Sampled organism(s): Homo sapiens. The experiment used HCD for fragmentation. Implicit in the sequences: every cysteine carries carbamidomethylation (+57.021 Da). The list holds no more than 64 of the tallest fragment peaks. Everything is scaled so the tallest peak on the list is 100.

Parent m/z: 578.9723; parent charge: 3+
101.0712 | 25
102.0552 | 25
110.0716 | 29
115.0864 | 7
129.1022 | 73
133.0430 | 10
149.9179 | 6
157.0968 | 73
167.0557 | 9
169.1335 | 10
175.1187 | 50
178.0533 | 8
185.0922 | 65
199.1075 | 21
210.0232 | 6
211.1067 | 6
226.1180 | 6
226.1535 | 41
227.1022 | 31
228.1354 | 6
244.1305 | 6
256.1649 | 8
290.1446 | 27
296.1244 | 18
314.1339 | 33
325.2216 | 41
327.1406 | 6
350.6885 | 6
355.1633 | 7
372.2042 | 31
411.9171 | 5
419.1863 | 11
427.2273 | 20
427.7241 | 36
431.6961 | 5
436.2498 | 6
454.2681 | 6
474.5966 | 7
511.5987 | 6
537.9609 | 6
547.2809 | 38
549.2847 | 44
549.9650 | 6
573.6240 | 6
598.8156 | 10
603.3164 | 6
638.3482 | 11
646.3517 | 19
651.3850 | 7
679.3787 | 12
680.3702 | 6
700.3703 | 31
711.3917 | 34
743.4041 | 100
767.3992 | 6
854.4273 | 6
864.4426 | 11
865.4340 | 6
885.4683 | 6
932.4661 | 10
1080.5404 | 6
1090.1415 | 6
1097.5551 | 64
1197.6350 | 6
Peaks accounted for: 101.0712 = Imm-Q | 102.0552 = Imm-E | 157.0968 = a2 | 175.1187 = y1 | 185.0922 = b2 | 199.1075 = int(PE-28) | 226.1180 = int(QP) | 226.1535 = int(PK) | 227.1022 = int(PE) | 290.1446 = y2 | 296.1244 = b3-18 | 314.1339 = b3 | 325.2216 = int(PKV) | 355.1633 = int(PEQ) | 372.2042 = y6^2 | 419.1863 = y3 | 427.2273 = y7-18^2 | 427.7241 = y7-17^2 | 454.2681 = int(EPKV) | 474.5966 = y12^3 | 547.2809 = y4 | 549.2847 = y9^2 | 598.8156 = y10^2 | 638.3482 = b6 | 646.3517 = y5 | 679.3787 = int(PKVPEQ) | 711.3917 = y12^2 | 743.4041 = y6 | 767.3992 = y13-17^2 | 854.4273 = y7-17 | 864.4426 = b8 | 1080.5404 = y9-17 | 1097.5551 = y9
Candidate: SPEPKVPEQPVKEDR (high, 99%)
Modifications: none; Formula: C75H123N21O26; Calculated mass: 1733.8948 Da; Precursor error: +0.1 ppm; Protein: A-kinase anchor protein 3 (AKAP3, O75969); Protein positions: 612-626; Organism: Homo sapiens; Observed mass: 1733.895 Da; Residues the ladder does not order: S1-P2, P4-K5, P7-E8